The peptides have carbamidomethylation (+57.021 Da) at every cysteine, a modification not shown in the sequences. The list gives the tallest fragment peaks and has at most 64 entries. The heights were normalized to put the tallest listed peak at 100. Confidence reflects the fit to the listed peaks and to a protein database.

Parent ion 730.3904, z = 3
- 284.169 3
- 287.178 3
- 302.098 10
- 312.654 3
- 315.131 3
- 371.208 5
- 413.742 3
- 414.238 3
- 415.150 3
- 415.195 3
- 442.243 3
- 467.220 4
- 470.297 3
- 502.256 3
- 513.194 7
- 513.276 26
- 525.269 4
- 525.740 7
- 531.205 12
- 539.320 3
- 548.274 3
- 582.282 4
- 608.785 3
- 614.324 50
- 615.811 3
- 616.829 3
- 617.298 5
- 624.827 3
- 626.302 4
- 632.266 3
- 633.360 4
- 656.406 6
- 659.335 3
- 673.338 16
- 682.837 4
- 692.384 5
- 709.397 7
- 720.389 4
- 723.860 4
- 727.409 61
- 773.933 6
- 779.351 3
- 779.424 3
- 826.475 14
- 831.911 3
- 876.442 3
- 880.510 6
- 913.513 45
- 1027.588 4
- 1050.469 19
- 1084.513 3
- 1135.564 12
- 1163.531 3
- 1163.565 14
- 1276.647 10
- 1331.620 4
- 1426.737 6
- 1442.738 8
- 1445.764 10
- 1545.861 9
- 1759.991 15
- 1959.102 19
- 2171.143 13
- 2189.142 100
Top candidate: DDAQTIYKDLLSVLTAASHK (0.99)
Modified residues: none
Chemical formula: C96H157N25O33
Share of listed intensity explained: 77%
Taxon: Flavobacterium johnsoniae
Measured neutral mass: 2188.149 Da
Residues the ladder does not order: Y7-D9, H19-K20
Matched peaks:
ion	m/z
y2	284.169
b3	302.098
int DAQ	315.131
y3	371.208
y8^2	413.742
int AQTI	414.238
y4	442.243
int KDLL	470.297
b5-18	513.194
y5	513.276
b9^2	525.740
b5	531.205
b10^2	582.282
y6	614.324
b12-18^2	673.338
y7-18	709.397
y7	727.409
b14-18^2	779.424
y8	826.475
y16^2	880.510
y9	913.513
b9	1050.469
a10	1135.564
b10	1163.565
b11	1276.647
y14	1545.861
y16	1759.991
y18	1959.102
p	2189.142

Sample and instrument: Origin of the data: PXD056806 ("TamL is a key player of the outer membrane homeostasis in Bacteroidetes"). Source organism: Flavobacterium johnsoniae. Experimental condition: medium: CYE medium. Digested with trypsin. The mass spectrometer was timsTOF Pro.